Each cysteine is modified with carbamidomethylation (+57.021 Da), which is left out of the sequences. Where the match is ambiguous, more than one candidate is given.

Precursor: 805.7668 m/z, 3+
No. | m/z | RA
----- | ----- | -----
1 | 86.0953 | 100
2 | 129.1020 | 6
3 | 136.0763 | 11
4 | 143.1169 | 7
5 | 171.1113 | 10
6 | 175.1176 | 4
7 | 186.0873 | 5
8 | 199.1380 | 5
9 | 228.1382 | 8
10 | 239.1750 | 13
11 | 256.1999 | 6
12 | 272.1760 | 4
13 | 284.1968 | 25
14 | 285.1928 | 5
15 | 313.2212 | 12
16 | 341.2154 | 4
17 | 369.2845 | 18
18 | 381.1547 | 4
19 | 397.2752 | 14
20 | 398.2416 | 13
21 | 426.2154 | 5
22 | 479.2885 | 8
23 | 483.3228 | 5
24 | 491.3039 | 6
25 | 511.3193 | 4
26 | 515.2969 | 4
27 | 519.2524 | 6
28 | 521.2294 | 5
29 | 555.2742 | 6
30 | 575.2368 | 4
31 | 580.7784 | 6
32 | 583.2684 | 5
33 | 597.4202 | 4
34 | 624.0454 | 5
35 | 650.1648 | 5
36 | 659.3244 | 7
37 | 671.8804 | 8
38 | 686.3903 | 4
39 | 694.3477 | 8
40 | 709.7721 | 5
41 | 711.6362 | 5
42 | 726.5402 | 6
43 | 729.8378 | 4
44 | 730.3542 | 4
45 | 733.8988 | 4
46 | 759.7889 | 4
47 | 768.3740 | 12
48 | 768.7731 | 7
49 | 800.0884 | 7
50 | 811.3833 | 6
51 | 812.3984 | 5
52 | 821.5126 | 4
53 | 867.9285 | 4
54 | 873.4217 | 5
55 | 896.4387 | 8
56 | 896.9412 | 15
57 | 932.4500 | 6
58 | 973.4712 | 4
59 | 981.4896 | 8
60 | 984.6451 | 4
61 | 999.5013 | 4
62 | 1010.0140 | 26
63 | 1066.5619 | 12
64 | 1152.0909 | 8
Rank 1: IGIIGGIGLYAAANSLYNVEGGHR
Chance of being right: 0.99
Calculated mass: 2414.2706 Da
Explained intensity: 58%
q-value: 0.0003
Protein: Prohibitin (L484_010535, W9R5K3)
Order not shown by the fragments: I1-G2, Y10-A11, A12-Y17, N18-V19, G21-H23
Matched peaks:
- immonium L/I, 86.0953
- immonium Y, 136.0763
- a2, 143.1169
- b2, 171.1113
- y1, 175.1176
- int AN, 186.0873
- a3, 256.1999
- b3, 284.1968
- int GIIG, 341.2154
- a4, 369.2845
- b4, 397.2752
- y4, 426.2154
- b6, 511.3193
- y5, 555.2742
- y13^2, 694.3477
- y7, 768.3740
- precursor-NH3^3, 800.0884
- y15^2, 811.3833
- y16^2, 867.9285
- y17^2, 896.4387
- y17^2 iso1, 896.9412
- y19^2, 981.4896
- y20^2, 1010.0140
- y21^2, 1066.5619

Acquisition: The origin of the sample is Morus alba. Recorded for this sample: material: suspension culture cells; extract: total protein, phenol extraction, tryptic digest. Protease: trypsin. Instrument used: 6550 iFunnel Q-TOF LC/MS. Fragmentation used: CID.